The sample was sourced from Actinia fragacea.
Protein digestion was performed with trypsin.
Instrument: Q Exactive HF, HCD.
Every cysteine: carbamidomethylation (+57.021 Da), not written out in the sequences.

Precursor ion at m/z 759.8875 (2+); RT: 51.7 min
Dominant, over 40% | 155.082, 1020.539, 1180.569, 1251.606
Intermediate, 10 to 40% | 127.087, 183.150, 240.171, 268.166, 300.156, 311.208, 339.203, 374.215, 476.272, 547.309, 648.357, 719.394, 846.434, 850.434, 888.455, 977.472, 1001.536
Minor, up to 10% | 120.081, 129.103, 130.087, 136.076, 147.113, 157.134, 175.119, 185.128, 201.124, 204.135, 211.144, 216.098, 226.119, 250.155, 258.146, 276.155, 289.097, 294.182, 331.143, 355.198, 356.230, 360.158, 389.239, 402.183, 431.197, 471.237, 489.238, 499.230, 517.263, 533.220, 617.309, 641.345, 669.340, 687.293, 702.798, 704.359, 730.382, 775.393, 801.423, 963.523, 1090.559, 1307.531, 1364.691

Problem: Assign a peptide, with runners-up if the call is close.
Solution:
  GPIACGIMATASLEK (confidence 99%)

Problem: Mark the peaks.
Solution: y1 = 147.113, y2 = 276.155, y3 = 389.239, y4 = 476.272, y5 = 547.309, y6 = 648.357, y7 = 719.394, y8 = 850.434, y9 = 963.523, y10 = 1020.539, y11 = 1180.569, y12 = 1251.606, y13 = 1364.691, b2 = 155.082, b3 = 268.166, b4 = 339.203, b5 = 499.230, b7 = 669.340, y1-H2O = 129.103, y1-NH3 = 130.087, y2-H2O = 258.146, b3-H2O = 250.155, a2 = 127.087, a3 = 240.171, a4 = 311.208, a5 = 471.237, a7 = 641.345, internal PI-CO = 183.150, internal SL = 201.124, internal PI = 211.144, internal ACG = 289.097, internal CGI = 331.143, internal IACG = 402.183
Probably mixed in: ALDMIMAASGEQVGK (2+), giving b2 = 185.128, y2 = 204.135, b3 = 300.156, b4 = 431.197, y7 = 704.359, y8 = 775.393, y9 = 846.434, y10 = 977.472, y11 = 1090.559